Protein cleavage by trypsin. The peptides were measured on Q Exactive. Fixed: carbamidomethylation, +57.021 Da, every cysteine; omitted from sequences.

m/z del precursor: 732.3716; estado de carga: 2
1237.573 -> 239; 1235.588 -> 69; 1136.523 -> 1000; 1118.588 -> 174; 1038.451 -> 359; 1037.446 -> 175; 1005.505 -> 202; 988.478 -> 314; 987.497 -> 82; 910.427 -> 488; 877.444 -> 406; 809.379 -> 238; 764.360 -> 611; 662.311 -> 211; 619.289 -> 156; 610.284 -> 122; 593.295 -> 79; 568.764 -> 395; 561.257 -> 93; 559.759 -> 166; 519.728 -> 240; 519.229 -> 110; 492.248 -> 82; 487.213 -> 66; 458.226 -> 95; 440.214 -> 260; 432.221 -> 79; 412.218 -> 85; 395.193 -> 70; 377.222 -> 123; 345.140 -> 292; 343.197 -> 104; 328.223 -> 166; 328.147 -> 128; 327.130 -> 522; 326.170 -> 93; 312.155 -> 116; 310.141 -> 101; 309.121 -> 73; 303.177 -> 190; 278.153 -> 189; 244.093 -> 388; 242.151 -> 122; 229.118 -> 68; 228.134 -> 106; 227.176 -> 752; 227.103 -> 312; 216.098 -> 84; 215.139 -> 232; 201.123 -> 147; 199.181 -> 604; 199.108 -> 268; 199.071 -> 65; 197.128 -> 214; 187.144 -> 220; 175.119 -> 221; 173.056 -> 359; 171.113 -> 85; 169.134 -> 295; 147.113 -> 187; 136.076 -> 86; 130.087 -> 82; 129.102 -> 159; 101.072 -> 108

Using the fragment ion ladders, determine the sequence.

With a charge of 2+, the precursor at m/z 732.3716 amounts to 1462.729 Da as a neutral molecule.

y ladder from the C-terminus, baseline water + proton = 19.018:
y1 175.119: +156.101 = R
y2 303.177: +128.058 = Q
y3 432.221: +129.044 = E
y4 561.257: +129.036 = E
y5 662.311: +101.054 = T
y6 809.379: +147.068 = F
y7 910.427: +101.048 = T
y9 1136.523: +226.096 = possibly E + P (order not shown)
y10 1237.573: +101.050 = T
Difference between MH+ and the last y ion: 226.16 = perhaps L/I + L/I

We read the b series from the N-terminus, starting from a proton (1.007):
b2 227.176: +226.169 = perhaps L/I + L/I
b3 328.223: +101.047 = T

What the steps support is <226.169>T<226.096>TFTEEQR; they leave the rest open.

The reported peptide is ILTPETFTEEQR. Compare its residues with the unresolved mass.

The gap of 226.169 is IL, calculated 226.168.
The gap of 226.096 is PE, calculated 226.095.
Whole peptide: calculated 1462.730 Da, measured 1462.729.

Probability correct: 99%
Annotation:
imm(Q): 101.072
y(1): 175.119
a(2): 199.181
b(2): 227.176
y(2): 303.177
b(3): 328.223
y(3): 432.221
y(9)-18^2: 559.759
y(4): 561.257
y(9)^2: 568.764
y(10)-18^2: 610.284
y(10)^2: 619.289
y(5): 662.311
y(6): 809.379
y(7): 910.427
y(9): 1136.523
y(10): 1237.573
Looks chimeric with: DGATLQLGNTDVMK (2+), giving y(1) 147.113, b(2) 173.056, b(3) 244.093, y(2) 278.153, b(4) 345.140, y(3) 377.222, b(5) 458.226, y(4) 492.248, y(5) 593.295, y(7) 764.360, y(8) 877.444, y(9) 1005.505, y(10) 1118.588